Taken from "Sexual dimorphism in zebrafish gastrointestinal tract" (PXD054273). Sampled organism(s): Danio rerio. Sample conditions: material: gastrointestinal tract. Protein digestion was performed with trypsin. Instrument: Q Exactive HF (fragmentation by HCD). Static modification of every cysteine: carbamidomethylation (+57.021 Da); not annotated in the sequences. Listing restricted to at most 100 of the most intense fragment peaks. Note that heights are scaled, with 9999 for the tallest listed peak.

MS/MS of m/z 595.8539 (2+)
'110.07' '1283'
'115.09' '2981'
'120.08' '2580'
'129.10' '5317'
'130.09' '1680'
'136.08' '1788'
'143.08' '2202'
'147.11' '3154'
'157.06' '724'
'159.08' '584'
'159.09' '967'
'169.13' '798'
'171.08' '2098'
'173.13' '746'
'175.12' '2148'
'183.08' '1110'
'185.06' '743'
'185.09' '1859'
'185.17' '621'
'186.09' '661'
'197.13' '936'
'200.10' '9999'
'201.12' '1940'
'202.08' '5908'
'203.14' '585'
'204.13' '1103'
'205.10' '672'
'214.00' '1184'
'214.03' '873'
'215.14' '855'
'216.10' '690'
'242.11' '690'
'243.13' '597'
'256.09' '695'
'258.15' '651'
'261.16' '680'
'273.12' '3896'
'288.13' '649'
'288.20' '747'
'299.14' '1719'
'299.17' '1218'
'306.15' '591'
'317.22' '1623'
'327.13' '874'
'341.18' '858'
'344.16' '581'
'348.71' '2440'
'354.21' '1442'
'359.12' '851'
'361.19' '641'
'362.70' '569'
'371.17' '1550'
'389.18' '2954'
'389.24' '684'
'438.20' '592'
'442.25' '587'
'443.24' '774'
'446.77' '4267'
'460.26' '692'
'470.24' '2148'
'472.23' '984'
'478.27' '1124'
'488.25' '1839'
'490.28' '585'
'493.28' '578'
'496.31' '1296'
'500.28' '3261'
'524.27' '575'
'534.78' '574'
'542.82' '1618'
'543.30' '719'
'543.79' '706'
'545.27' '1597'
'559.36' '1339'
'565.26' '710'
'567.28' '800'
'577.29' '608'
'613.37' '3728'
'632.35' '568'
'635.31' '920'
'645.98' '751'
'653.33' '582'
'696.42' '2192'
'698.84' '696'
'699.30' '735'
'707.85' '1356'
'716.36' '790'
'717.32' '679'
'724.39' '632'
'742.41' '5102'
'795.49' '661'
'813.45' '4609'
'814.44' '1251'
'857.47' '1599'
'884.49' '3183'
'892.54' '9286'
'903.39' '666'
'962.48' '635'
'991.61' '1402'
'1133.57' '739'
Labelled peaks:
110.07  immonium H
175.12  y1
183.08  b2-17
200.10  b2
299.17  b3
348.71  y6^2+
389.24  y7-18^2+
446.77  y8^2+
478.27  b5-17
496.31  y9^2+
500.28  b10-17^2+
559.36  y5
632.35  b6
696.42  y6
795.49  y7
892.54  y8
991.61  y9
Peptide call: AQVPVHAVITR [0.99]
PTMs: none; Molecular formula: C53H91N17O14; Calculated monoisotopic mass: 1189.6931 Da; Error: +0.1 ppm; Explained intensity: 28%; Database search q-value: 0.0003; Protein match: Serotransferrin (tfa, B8JL43); Neutral mass: 1189.693 Da; Termini: one end was not made by the enzyme